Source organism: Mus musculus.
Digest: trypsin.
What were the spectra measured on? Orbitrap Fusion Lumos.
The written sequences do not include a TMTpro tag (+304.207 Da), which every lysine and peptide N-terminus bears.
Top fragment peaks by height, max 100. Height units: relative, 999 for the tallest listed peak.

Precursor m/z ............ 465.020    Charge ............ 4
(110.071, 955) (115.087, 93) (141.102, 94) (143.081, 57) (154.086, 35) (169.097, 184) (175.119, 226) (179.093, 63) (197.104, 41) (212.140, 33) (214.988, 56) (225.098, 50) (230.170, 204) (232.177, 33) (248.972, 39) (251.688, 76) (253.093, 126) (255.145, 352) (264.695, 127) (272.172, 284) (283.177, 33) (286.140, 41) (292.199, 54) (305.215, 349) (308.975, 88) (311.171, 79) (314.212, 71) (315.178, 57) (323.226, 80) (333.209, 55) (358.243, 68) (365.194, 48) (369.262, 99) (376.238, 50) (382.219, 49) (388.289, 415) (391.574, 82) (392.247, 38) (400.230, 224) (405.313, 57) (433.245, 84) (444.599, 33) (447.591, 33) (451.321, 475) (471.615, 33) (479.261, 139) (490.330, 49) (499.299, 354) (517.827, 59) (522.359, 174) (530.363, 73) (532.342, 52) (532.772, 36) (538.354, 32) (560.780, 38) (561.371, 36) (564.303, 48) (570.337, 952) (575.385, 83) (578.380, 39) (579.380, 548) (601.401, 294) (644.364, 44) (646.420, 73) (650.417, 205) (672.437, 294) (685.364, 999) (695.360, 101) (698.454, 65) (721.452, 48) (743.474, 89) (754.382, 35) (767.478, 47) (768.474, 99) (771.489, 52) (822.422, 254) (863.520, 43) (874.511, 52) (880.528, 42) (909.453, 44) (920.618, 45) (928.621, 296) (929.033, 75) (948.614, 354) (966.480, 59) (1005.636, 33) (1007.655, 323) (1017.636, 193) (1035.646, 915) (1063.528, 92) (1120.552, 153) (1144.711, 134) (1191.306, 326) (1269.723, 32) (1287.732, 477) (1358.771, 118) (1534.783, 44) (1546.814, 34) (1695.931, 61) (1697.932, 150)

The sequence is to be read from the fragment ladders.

Neutral mass 1856.051 Da (precursor m/z 465.020, 4+).

Reading the y ions from the C-terminus, with water plus a proton (19.018) as the start:
y1 175.119: +156.101 = R
y2 272.172: +97.053 = P
y3 400.230: +128.058 = Q
y4 499.299: +99.069 = V
y5 570.337: +71.038 = A
y6 685.364: +115.027 = D
y7 822.422: +137.058 = H
y8 909.453: +87.031 = S
y9 966.480: +57.027 = G
y10 1063.528: +97.048 = P
y11 1120.552: +57.024 = G
What is left from the last y ion to MH+: 736.51 = K(+304.21) with the terminal +304.21

Reading from the N-terminal end, the b series starts at a proton (1.007):
b(n) 948.614: +947.607 = a gap of unknown composition
b(n) 1035.646: +87.032 = S
b(n) 1287.732: +252.086 = a gap that fits D + H (order open)
b(n) 1358.771: +71.039 = A

Match: KGPGSHDAVQPR, calculated mass 1856.051 Da.

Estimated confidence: confident
Fragment ions:
110.07	H immonium
175.12	y1
197.10	int SH-28
225.10	int SH
253.09	int HD
255.15	y2-17
272.17	y2
286.14	int DAV
305.22	intact tag
369.26	b1^2
382.22	y3-18
391.57	b6^3
400.23	y3
499.30	y4
560.78	y11^2
570.34	y5
644.36	b7^2
685.36	y6
822.42	y7
909.45	y8
920.62	a4
929.03	parent^2
948.61	b4
966.48	y9
1007.66	a5
1017.64	b5-18
1035.65	b5
1063.53	y10
1120.55	y11
1269.72	b7-18
1287.73	b7
1358.77	b8